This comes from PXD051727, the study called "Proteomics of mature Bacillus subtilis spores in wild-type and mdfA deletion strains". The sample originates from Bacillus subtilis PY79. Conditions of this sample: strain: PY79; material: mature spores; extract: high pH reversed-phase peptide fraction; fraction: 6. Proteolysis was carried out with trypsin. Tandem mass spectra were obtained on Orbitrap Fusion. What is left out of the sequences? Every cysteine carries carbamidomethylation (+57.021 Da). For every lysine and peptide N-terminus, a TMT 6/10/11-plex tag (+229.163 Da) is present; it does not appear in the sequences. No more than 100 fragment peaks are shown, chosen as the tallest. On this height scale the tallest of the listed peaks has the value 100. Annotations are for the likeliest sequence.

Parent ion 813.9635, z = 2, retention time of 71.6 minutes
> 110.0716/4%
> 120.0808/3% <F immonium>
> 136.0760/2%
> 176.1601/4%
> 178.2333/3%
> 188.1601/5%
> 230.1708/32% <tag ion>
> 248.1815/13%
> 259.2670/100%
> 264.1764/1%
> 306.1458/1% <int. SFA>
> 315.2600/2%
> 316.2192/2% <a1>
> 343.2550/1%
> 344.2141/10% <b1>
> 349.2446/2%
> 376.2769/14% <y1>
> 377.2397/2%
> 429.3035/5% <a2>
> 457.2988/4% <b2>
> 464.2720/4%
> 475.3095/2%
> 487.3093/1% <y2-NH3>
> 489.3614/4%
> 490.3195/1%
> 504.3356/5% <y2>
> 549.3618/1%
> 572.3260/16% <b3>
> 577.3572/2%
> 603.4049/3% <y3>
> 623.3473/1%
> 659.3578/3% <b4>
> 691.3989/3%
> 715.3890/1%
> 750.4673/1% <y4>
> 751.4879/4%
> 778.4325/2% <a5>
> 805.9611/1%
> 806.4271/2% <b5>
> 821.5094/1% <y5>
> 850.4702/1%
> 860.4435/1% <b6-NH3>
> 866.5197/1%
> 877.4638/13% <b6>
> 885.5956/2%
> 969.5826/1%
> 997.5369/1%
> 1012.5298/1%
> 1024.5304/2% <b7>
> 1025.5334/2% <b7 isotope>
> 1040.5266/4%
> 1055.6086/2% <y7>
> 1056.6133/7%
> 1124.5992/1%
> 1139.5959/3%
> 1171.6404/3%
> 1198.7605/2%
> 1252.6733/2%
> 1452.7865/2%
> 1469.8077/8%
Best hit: NLN[Deamidated]SFAFVQK
ID confidence: confident, 99%
Modified residues: deamidation on N3; Theoretical neutral mass: 1625.9183 Da; Cleavages seen: 9 of 9; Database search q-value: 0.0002; Source protein: Aspartyl/glutamyl-tRNA(Asn/Gln) amidotransferase subunit B (gatB, O30509); Location: 214-223; Precursor neutral mass: 1625.912 Da